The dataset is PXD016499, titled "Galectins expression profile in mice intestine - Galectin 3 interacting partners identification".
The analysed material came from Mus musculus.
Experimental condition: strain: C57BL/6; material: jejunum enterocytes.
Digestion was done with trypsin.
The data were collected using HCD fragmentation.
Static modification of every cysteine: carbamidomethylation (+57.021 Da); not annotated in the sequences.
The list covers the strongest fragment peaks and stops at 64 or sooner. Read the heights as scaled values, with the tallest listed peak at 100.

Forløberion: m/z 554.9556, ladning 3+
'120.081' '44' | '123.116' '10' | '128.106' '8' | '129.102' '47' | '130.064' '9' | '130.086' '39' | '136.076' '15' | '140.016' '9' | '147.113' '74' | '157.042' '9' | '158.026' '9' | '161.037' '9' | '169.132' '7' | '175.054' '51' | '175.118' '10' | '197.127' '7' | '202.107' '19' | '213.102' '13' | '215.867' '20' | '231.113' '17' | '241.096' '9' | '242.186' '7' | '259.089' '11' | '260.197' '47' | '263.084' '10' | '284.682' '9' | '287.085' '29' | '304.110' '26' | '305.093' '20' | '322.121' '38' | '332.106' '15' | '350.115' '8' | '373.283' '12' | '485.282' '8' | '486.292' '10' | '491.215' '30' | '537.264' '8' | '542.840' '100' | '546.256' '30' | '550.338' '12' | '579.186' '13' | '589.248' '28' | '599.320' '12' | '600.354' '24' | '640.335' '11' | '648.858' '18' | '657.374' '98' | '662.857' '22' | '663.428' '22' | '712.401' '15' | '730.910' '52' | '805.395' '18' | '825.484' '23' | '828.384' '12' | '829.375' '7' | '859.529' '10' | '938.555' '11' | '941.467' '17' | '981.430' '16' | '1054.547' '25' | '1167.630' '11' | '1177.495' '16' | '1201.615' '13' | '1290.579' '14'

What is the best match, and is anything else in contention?
[Acetyl]-CFNDLRAEELLLK (prob. 85%)

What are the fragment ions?
120.081,immonium F
129.102,y1-H2O
130.086,y1-NH3
147.113,y1
175.054,a1
242.186,y2-H2O
260.197,y2
322.121,a2
332.106,b2-H2O
350.115,b2
373.283,y3
542.840,y9²⁺
579.186,b4
589.248,b9²⁺
600.354,y10²⁺
648.858,y11-NH3²⁺
657.374,y11²⁺
730.910,y12²⁺
1177.495,b9
1290.579,b10